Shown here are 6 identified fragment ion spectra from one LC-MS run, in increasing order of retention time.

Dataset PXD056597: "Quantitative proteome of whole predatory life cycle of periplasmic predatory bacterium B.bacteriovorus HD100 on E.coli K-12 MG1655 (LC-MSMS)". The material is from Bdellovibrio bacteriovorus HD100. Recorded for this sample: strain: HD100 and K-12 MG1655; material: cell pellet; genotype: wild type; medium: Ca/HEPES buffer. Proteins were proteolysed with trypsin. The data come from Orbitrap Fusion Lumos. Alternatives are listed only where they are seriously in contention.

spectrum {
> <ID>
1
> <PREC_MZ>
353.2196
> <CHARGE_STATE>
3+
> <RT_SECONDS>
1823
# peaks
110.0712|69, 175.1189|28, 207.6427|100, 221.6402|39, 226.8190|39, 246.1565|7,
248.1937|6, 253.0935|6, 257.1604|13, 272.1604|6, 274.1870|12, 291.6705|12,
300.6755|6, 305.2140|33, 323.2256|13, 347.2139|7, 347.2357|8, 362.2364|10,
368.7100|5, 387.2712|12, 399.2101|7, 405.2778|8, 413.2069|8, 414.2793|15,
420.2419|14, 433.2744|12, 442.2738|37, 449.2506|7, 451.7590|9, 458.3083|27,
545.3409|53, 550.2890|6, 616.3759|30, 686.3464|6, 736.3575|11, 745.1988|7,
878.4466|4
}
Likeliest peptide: [+304.2071]-HASALVR
ID confidence: 99%
Other candidates: none in contention
Annotated peaks:
y1	175.12
y2	274.19
y3	387.27
y4	458.31
y5	545.34
y6	616.38
b1	442.27
b1²⁺	221.64
b2²⁺	257.16
b3²⁺	300.68
b3-H2O²⁺	291.67
a1	414.28
precursor-H2O³⁺	347.21
internal SAL	272.16
imm(H)	110.07
intact tag	305.21

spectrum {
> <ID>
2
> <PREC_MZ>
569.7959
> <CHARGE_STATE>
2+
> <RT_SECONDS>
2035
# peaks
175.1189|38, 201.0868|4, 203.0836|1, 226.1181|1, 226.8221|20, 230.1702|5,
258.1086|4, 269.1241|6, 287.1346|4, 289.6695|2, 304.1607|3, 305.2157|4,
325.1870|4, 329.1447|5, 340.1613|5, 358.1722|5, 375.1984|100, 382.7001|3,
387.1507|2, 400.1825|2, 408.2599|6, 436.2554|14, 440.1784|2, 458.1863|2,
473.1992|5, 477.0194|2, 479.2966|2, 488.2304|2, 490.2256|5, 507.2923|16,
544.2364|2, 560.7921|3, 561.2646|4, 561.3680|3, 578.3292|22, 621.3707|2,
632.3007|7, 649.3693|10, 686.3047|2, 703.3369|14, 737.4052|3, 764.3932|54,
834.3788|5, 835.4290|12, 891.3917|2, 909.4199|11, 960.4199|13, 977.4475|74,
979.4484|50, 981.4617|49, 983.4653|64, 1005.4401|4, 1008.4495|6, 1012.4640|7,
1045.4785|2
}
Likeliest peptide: [+304.2071]-MAAADAER
ID confidence: 99%
Other candidates: none in contention
Annotated peaks:
y1	175.12
y2	304.16
y3	375.20
y4	490.23
y5	561.26
y6	632.30
y7	703.34
b1	436.26
b2	507.29
b3	578.33
b4	649.37
b5	764.39
b6	835.43
y2-NH3	287.13
y3-NH3	358.17
y4-NH3	473.20
y5-NH3	544.24
y7-NH3	686.30
a1	408.26
a2	479.30
a4	621.37
precursor-H2O²⁺	560.79
internal AE	201.09
internal AAD	258.11
internal AAAD	329.14
internal ADAE	387.15
intact tag	305.22

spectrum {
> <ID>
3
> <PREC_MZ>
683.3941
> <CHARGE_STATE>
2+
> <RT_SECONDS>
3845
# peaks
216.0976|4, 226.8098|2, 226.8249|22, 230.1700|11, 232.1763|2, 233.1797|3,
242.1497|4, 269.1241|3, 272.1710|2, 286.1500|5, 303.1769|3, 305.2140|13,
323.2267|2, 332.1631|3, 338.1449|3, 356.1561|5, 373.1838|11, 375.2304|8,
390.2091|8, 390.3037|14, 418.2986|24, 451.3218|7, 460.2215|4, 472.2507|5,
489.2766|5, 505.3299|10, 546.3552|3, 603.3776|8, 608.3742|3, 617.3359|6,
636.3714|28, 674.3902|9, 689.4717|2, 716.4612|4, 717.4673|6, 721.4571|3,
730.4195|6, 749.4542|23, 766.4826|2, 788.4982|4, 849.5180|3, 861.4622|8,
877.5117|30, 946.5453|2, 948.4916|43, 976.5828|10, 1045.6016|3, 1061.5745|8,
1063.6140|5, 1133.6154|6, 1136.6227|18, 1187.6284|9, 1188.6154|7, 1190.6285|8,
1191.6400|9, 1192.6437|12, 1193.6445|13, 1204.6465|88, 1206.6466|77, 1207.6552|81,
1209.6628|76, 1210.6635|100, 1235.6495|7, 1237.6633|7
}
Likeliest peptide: [+304.2071]-ISMLQVSQR
ID confidence: 99%
Other candidates: none in contention
Annotated peaks:
y2	303.18
y3	390.21
y4	489.28
y5	617.34
y6	730.42
y7	861.46
y8	948.49
b1	418.30
b2	505.33
b3	636.37
b4	749.45
b5	877.51
b6	976.58
b7	1063.61
y2-NH3	286.15
y3-NH3	373.18
y4-NH3	472.25
b7-H2O	1045.60
a1	390.30
a3	608.37
a4	721.46
a5	849.52
precursor-H2O²⁺	674.39
internal SML	332.16
internal SMLQ	460.22
intact tag	305.21

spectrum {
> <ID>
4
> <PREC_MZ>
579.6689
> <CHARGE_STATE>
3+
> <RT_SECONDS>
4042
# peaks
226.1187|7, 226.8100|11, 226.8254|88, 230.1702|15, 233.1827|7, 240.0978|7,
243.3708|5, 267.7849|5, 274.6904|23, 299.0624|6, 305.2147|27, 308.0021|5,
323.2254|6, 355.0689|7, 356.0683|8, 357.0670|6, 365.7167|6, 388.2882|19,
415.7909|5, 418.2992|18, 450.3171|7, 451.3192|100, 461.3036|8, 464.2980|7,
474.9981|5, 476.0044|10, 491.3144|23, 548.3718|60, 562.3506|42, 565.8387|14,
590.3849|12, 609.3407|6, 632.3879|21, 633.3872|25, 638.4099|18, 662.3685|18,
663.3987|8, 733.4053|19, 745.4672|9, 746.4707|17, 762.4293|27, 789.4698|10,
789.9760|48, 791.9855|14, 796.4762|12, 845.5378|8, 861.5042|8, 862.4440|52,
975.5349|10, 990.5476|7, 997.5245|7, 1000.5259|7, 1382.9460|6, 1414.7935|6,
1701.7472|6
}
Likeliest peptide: [+304.2071]-IEDAELVDPK[+304.2071]
ID confidence: 99%
Other candidates: none in contention
Annotated peaks:
y1	451.32
y2	548.37
y2²⁺	274.69
y3	663.40
b1	418.30
b3	662.37
b4	733.41
b5	862.44
b6	975.53
intact tag	305.21

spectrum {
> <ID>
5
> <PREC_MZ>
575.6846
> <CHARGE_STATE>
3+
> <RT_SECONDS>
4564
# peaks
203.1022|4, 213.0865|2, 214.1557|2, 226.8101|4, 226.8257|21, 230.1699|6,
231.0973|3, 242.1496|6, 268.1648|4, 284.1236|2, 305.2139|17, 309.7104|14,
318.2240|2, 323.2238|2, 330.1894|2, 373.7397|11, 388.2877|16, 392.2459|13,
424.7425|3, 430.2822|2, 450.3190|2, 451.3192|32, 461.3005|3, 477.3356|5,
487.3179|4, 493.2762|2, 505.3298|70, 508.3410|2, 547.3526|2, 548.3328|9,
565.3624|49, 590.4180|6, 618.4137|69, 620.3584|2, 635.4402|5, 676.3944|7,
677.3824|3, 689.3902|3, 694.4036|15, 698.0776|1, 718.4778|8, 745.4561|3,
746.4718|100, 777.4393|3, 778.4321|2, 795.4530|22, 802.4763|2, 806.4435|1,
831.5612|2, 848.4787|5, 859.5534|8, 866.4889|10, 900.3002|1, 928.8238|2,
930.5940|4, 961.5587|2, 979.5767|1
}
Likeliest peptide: [+304.2071]-SLLQIATENK[+304.2071]
ID confidence: 99%
Other candidates: none in contention
Annotated peaks:
y1	451.32
y2	565.36
y3	694.40
y4	795.45
y5	866.49
y6	979.58
b1	392.25
b2	505.33
b3	618.41
b4	746.47
b5	859.55
b6	930.59
y2-H2O	547.35
y2-NH3	548.33
y3-H2O	676.39
y3-NH3	677.38
y4-H2O	777.44
y4-NH3	778.43
y5-H2O	848.48
y5-H2O²⁺	424.74
y6-H2O	961.56
b2-H2O	487.32
a2	477.34
a3	590.42
a4	718.48
a5	831.56
internal TE-CO	203.10
internal TE-H2O	213.09
internal LQ-CO	214.16
internal TE	231.10
internal LQ	242.15
intact tag	305.21

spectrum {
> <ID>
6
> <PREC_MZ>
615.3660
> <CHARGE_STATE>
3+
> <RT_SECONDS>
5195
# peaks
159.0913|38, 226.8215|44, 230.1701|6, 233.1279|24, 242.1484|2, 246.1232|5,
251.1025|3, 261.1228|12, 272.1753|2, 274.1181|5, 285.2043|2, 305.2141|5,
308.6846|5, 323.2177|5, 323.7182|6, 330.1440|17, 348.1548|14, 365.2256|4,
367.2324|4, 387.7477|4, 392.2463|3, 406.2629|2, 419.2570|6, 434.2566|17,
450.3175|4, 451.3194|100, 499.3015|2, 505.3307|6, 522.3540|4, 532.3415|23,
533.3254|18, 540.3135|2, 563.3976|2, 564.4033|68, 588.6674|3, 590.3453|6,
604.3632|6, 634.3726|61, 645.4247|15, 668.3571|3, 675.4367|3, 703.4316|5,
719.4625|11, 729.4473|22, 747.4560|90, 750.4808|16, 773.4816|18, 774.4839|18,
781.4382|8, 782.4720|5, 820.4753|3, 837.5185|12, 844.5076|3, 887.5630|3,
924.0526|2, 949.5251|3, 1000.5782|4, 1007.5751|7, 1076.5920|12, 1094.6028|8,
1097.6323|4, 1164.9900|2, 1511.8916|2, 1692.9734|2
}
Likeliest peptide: [+304.2071]-EVTLPYSWLK[+304.2071]
ID confidence: 99%
Other candidates: none in contention
Annotated peaks:
y1	451.32
y2	564.40
y3	750.48
y4	837.52
y4²⁺	419.26
y5	1000.58
y6	1097.63
b1	434.26
b2	533.33
b3	634.37
b4	747.46
b5	844.51
b6	1007.58
b7	1094.60
y3-NH3²⁺	367.23
y6-H2O²⁺	540.31
b4-H2O	729.45
b7-H2O	1076.59
a1	406.26
a2	505.33
a4	719.46
internal PY-CO	233.13
internal SW-CO	246.12
internal YS	251.10
internal PY	261.12
internal SW	274.12
internal PYS-H2O	330.14
internal PYS	348.15
imm(W)	159.09
intact tag	305.21